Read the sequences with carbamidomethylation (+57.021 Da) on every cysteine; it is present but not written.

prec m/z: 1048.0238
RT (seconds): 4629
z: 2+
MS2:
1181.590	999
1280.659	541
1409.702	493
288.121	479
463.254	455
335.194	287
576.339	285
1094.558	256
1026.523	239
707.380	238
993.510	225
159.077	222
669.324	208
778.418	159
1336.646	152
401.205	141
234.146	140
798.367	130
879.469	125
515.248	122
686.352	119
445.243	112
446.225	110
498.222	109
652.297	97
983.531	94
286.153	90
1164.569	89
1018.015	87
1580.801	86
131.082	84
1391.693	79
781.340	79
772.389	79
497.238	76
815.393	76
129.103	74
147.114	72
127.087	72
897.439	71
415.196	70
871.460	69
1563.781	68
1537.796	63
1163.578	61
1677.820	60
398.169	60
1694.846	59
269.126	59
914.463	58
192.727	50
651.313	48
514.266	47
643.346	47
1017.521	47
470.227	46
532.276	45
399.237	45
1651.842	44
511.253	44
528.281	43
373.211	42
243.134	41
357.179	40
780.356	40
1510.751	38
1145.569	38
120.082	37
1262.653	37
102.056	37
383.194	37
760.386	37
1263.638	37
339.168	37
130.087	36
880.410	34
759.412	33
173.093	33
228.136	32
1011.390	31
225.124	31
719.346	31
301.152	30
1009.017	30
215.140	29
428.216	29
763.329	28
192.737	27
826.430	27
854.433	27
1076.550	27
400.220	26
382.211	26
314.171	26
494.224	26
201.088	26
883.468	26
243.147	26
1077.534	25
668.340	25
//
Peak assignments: 147.114 [y1 +K], 234.146 [y2 +S], 335.194 [y3 +T], 463.254 [y4 +Q], 576.339 [y5 +I], 707.380 [y6 +M], 778.418 [y7 +A], 879.469 [y8 +T], 993.510 [y9 +N], 1094.558 [y10 +T], 1181.590 [y11 +S], 1280.659 [y12 +V], 1409.702 [y13 +E], 1580.801 [y14 +K(carb)], 1694.846 [y15 +N], 159.077 [b2 +SA], 288.121 [b3 +E], 401.205 [b4 +L], 515.248 [b5 +N], 686.352 [b6 +K(carb)], 815.393 [b7 +E], 914.463 [b8 +V], 129.103 [y1-H2O], 130.087 [y1-NH3], 445.243 [y4-H2O], 446.225 [y4-NH3], 1076.550 [y10-H2O], 1077.534 [y10-NH3], 1163.578 [y11-H2O], 1164.569 [y11-NH3], 1262.653 [y12-H2O], 1263.638 [y12-NH3], 1391.693 [y13-H2O], 1563.781 [y14-NH3], 1677.820 [y15-NH3], 383.194 [b4-H2O], 497.238 [b5-H2O], 498.222 [b5-NH3], 668.340 [b6-H2O], 669.324 [b6-NH3], 798.367 [b7-NH3], 897.439 [b8-NH3], 131.082 [a2], 373.211 [a4], 173.093 [internal-TA], 201.088 [internal-AE], 215.140 [internal-EL-CO], 225.124 [internal-EL-H2O], 228.136 [internal-LN], 243.134 [internal-EL], 286.153 [internal-NK(carb)], 301.152 [internal-K(carb)E], 314.171 [internal-AEL], 339.168 [internal-ELN-H2O], 357.179 [internal-ELN], 382.211 [internal-K(carb)EV-H2O], 399.237 [internal-LNK(carb)], 400.220 [internal-K(carb)EV], 415.196 [internal-NK(carb)E], 428.216 [internal-AELN], 514.266 [internal-NK(carb)EV], 528.281 [internal-ELNK(carb)], 102.056 [E immonium]
Suggested sequence: SAELNK(carb)EVSTNTAMIQTSK (secure)
Explained intensity: 79%; Backbone bonds with an ion: 17 of 18; From protein: Keratin, type I cytoskeletal 13 (KRT13, P13646); Position in protein: 300-318; Species: Homo sapiens; Order taken from the database: S1-A2

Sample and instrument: The biological material was derived from Homo sapiens. Sample conditions: material: saliva; clinical group: healthy; fraction: 2. The protein sample was treated with trypsin for digestion. The data were collected using HCD fragmentation.